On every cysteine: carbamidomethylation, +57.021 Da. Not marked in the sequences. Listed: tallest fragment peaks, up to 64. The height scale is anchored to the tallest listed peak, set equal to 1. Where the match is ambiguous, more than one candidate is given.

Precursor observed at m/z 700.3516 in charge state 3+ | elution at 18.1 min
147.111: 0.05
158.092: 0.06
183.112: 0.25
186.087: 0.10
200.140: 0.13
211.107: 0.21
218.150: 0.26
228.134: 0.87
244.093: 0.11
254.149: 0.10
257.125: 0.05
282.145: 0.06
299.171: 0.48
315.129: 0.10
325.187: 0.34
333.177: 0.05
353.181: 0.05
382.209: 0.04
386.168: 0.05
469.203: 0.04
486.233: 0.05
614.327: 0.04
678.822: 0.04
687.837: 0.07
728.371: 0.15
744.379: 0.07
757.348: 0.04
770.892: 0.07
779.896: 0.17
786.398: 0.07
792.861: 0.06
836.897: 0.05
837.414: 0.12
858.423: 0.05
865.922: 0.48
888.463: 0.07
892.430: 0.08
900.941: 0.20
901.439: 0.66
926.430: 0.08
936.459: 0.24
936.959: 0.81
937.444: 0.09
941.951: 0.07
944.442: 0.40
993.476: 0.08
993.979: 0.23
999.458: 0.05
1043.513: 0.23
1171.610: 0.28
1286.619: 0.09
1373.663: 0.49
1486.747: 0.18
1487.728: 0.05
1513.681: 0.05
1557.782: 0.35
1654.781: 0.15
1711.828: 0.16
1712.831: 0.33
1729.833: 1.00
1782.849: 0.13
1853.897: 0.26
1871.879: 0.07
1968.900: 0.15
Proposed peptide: LNAAGDAISDKVSENKH[+15.9949]DAK
Match confidence: probable, 90%
Other contenders: none
Mods: oxidation on H17 | Calculated mass: 2098.0291 Da | Explained intensity: 67% | Bonds covered: 18 of 19 | Precursor neutral mass: 2098.033 Da | Residues whose order the peaks leave open: S13-E14
Explained peaks:
- 147.11: y1
- 158.09: internal NA-CO
- 186.09: internal NA
- 200.14: a2
- 211.11: b2-NH3
- 218.15: y2
- 228.13: b2
- 244.09: internal EN
- 257.13: internal NAA
- 282.15: b3-NH3
- 299.17: b3
- 315.13: internal AAGD
- 333.18: y3
- 353.18: b4-NH3
- 469.20: y4-NH3
- 486.23: y4
- 614.33: y5
- 678.82: y12-NH3++
- 728.37: y6
- 770.89: y14-NH3++
- 836.90: y15++
- 892.43: y17-NH3++
- 900.94: y17++
- 926.43: y8-H2O
- 936.46: y18++
- 944.44: y8
- 993.48: y19++
- 1043.51: y9
- 1171.61: y10
- 1286.62: y11
- 1373.66: y12
- 1486.75: y13
- 1557.78: y14
- 1654.78: y15-H2O
- 1711.83: y16-H2O
- 1712.83: y16-NH3
- 1729.83: y16
- 1782.85: y17-H2O
- 1853.90: y18-H2O
- 1871.88: y18
- 1968.90: y19-NH3

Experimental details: Organism: Sordaria macrospora. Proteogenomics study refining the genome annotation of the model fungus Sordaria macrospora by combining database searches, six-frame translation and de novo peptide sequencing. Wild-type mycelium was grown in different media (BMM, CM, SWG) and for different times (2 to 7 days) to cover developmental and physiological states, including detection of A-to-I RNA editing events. Sample details: strain: R19027 (wild type); genotype: wild type; genome: PRJNA391581; material: mycelium; time: 7 days; medium: BMM liquid medium; method: trypsin digestion, pH 8. Proteins were subjected to digestion with trypsin.